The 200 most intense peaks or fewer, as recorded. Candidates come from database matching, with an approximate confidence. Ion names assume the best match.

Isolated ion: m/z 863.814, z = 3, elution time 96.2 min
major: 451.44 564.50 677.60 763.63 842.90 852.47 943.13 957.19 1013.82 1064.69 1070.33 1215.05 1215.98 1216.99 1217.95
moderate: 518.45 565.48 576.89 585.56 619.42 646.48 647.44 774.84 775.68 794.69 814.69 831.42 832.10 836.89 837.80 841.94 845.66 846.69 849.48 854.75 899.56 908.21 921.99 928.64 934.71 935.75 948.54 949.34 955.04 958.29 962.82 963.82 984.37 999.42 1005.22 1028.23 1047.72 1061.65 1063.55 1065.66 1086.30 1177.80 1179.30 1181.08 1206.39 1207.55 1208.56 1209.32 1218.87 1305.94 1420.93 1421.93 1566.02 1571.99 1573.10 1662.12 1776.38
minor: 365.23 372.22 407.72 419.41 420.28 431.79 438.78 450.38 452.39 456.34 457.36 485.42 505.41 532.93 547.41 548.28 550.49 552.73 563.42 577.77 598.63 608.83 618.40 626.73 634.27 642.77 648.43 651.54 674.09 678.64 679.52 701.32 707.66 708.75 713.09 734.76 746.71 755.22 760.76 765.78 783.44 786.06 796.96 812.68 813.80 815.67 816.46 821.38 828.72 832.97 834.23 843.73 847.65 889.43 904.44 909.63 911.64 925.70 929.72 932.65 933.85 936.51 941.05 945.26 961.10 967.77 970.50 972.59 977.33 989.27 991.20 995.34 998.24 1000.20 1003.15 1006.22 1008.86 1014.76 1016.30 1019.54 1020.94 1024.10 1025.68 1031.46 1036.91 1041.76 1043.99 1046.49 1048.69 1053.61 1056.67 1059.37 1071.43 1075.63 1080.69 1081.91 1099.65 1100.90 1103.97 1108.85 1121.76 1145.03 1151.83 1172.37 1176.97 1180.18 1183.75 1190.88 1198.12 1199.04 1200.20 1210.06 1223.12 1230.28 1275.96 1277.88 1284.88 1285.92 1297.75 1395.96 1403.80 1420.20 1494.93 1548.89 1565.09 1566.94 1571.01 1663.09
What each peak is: 419.41 -> b1 | 451.44 -> y1 | 452.39 -> y1+i | 518.45 -> b2 | 564.50 -> y2 | 565.48 -> y2+i | 576.89 -> y12^3 | 585.56 -> y7^2 | 647.44 -> b3 | 648.43 -> b3+i | 677.60 -> y3 | 678.64 -> y3+i | 763.63 -> y10^2 | 774.84 -> b11^2 | 814.69 -> y4 | 815.67 -> y4+i | 831.42 -> b12^2 | 928.64 -> y5 | 929.72 -> y5+i | 957.19 -> b14^2 | 1013.82 -> b15^2 | 1041.76 -> y6 | 1064.69 -> b7 | 1065.66 -> b7+i | 1070.33 -> b16^2 | 1086.30 -> y16^2 | 1177.80 -> b8 | 1284.88 -> y8 | 1285.92 -> y8+i | 1420.93 -> b10 | 1421.93 -> b10+i | 1548.89 -> b11
Call: (+304.21)-NVEQSSDLQDQLNHLLK(+304.21)
Estimated confidence: very high, 99%
Modifications: a TMTpro tag on the N-terminus and a TMTpro tag on K17; Chemical formula: C99[13C]14H187N27[15N]4O37; Theoretical neutral mass: 2588.4055 Da; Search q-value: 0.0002; Taxon: Homo sapiens; Observed mass: 2588.420 Da

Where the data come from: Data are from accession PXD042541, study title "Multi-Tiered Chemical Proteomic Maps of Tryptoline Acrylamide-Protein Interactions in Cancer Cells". The origin of the sample is Homo sapiens. Proteins were proteolysed with trypsin. Fragmentation = CID. MS2 resolution: low (0.5 m/z tolerance).